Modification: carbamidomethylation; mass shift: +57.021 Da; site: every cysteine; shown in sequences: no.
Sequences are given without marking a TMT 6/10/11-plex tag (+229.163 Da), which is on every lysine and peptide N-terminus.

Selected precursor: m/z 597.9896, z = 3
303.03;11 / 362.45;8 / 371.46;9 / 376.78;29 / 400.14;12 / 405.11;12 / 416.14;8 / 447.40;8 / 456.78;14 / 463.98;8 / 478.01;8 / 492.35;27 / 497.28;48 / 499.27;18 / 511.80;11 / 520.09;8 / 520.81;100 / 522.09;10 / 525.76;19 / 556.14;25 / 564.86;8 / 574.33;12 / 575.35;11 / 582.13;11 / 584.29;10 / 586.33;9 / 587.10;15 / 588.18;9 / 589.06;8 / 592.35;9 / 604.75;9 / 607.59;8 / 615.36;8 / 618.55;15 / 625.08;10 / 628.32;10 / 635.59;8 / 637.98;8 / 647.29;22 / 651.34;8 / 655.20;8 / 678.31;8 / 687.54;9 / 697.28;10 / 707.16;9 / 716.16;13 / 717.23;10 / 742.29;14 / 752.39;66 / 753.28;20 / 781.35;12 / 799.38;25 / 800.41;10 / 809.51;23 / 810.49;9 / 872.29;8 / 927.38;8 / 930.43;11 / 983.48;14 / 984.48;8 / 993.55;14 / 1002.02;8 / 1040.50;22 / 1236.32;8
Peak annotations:
ion	m/z
y3	303.03
y8^2	376.78
y9^2	405.11
b2	416.14
b9^2	492.35
y11^2	497.28
y5	499.27
b10-H2O^2	511.80
b10^2	520.81
y12^2	525.76
b4	574.33
b13^2	647.29
b6	742.29
y8	752.39
b7-H2O	781.35
b7	799.38
b7 iso1	800.41
y9 or b17^2	809.51
b9	983.48
b9 iso1	984.48
y11	993.55
b10	1040.50
Likeliest peptide: GETGPAGP(ox)AGPVGPVGAR, probability 75%
Observed mass: 1790.947 Da

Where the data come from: Species: Homo sapiens. The proteins underwent trypsin digestion. Instrument = Orbitrap Fusion; fragmentation = CID. Fragment masses are of low resolution, good to about 0.5 m/z.